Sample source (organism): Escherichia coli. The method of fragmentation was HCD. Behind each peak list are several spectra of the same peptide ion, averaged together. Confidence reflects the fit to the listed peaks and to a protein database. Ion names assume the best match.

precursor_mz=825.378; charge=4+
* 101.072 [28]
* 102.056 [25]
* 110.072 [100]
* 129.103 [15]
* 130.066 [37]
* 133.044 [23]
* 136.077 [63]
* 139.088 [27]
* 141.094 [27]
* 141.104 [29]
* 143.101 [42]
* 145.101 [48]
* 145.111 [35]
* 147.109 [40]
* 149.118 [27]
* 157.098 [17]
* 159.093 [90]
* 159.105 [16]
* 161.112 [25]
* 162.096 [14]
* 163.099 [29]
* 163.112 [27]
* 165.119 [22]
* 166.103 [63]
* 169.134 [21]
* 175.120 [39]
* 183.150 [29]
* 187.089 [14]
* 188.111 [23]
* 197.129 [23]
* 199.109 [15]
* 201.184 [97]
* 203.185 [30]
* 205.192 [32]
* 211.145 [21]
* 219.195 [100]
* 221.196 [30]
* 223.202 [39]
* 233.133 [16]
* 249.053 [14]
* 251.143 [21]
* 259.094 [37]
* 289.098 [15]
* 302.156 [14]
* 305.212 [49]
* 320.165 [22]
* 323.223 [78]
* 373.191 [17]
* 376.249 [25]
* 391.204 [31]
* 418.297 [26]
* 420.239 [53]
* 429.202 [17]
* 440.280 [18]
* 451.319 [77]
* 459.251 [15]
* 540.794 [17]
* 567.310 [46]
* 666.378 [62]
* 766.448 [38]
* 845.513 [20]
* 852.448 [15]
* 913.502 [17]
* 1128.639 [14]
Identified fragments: 175.120 (y1 +R), 459.251 (y3 +HF), 420.239 (b1 +[+304.2054]-D), 567.310 (b2 +F), 666.378 (b3 +V), 852.448 (b4 +W), 101.072 (Q immonium), 102.056 (E immonium), 110.072 (H immonium), 133.044 (C(cam) immonium), 136.077 (Y immonium), 159.093 (W immonium), 305.212 (tag ion)
Candidate: [+304.2054]-DFVWC[+57.0215]QEEPLNQGAWYC[+57.0215]SQHHFR
P(correct): 90%
Also possible: nothing close
Elemental formula: C141[13C]7H204N41[15N]O41S2
Matched intensity: 28%
From protein: 2-oxoglutarate dehydrogenase E1 component (sucA, P0AFG3)
Residues whose order the peaks leave open: C5-H20, H21-F22